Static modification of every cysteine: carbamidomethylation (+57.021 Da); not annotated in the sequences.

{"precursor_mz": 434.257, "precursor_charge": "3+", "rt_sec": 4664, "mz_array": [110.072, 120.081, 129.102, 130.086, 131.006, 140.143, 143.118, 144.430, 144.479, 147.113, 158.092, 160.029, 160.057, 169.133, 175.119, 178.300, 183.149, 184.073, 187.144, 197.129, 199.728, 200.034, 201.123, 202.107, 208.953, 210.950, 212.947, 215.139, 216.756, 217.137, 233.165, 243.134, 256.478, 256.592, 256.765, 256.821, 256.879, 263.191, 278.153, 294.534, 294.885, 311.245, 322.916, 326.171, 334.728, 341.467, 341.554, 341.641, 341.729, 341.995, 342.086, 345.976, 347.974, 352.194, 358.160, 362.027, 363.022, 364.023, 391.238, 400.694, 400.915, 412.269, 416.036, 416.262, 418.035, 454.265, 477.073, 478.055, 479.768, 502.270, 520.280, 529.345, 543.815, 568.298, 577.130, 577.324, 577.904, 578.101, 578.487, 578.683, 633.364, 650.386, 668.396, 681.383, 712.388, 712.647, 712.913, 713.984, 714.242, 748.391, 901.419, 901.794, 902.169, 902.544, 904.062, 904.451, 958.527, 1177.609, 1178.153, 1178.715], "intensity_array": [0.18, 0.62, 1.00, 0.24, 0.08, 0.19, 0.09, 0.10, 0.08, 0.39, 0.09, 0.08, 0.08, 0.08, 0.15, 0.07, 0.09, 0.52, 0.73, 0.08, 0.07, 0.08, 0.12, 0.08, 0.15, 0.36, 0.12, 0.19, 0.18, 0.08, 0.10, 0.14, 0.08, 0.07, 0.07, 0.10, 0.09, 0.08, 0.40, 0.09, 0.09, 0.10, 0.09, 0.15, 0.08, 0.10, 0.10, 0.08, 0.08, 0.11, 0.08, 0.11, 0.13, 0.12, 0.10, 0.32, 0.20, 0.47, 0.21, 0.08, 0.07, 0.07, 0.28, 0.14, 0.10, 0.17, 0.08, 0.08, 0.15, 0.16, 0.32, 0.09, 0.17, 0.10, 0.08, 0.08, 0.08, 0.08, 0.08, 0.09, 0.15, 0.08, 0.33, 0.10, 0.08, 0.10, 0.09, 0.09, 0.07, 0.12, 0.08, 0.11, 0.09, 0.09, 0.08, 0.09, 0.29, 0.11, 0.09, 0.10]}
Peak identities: 129.102 [y1-H2O+]; 130.086 [y1-NH3+]; 147.113 [y1+]; 187.144 [a2+]; 197.129 [b2-H2O+]; 215.139 [b2+]; 278.153 [y2+]; 326.171 [PLD internal]; 358.160 [DIE internal]; 391.238 [y3+]; 454.265 [KPLD internal]; 479.768 [y8++]; 502.270 [y4-H2O+]; 520.280 [y4+]; 543.815 [y9++]; 568.298 [PLDIE internal]; 633.364 [y5+]; 650.386 [b6-H2O+]; 668.396 [b6+]; 681.383 [PLDIEI internal]; 748.391 [y6+]; 958.527 [y8+]
Proposed peptide: TLKPLDIEIMK 99%
Theoretical neutral mass: 1299.7472 Da
Matched intensity: 37%
Cleavages seen: 8 of 10
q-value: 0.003
Protein: Probable cdc12-septin (A0A0F7SNR8)
Protein positions: 153-163
Protein's organism: Phaffia rhodozyma
Precursor neutral mass: 1299.749 Da
Peptide ends: one end was not made by the enzyme

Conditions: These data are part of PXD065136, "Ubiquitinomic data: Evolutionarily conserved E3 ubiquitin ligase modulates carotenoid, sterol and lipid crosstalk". Organism: Phaffia rhodozyma. Sample conditions: strain: CBS 6938; material: cells; time: 12 h culture; extract: K-ε-GG ubiquitin remnant peptide enrichment. Enzymatic digestion was performed using trypsin. Fragment spectra were generated by HCD and measured on Q Exactive HF-X.